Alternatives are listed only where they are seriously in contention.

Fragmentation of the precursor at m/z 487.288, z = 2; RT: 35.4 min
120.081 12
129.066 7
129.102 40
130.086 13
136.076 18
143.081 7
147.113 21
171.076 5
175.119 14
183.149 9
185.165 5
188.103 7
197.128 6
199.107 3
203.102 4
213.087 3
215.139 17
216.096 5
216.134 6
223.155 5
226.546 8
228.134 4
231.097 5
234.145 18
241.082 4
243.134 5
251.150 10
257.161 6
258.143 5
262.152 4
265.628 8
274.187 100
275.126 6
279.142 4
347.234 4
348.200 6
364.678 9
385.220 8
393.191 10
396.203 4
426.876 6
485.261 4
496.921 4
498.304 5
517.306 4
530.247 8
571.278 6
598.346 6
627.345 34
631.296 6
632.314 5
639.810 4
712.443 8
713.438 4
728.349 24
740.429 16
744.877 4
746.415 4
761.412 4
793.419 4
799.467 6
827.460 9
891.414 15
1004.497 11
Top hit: RIDLELSK
Est. probability: 0.99
Alternative assignments: none
Mods: none; Molecular formula: C42H76N12O14; Calculated monoisotopic mass: 972.5604 Da; Share of listed intensity explained: 27%; Bonds covered: 5 of 7; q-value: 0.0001; From protein: Uncharacterized protein (Ferpe_0777, H9UBK1); Taxon: Fervidobacterium pennivorans; Measured neutral mass: 972.561 Da
Fragment annotation: 129.102 y1-H2O, 130.086 y1-NH3, 147.113 y1, 216.134 y2-H2O, 234.145 y2, 385.220 b3, 498.304 b4, 627.345 b5, 740.429 b6, 799.467 a7, 827.460 b7

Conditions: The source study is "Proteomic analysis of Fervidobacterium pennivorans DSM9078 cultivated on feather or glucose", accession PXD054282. The sample is from Fervidobacterium pennivorans DSM 9078. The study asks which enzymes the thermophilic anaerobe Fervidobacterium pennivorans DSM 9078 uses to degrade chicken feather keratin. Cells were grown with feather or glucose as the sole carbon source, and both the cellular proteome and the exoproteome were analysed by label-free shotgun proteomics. Recorded for this sample: strain: DSM 9078; genome: CP003260. The enzyme used for digestion was trypsin. The measurements were made on Orbitrap Exploris 480.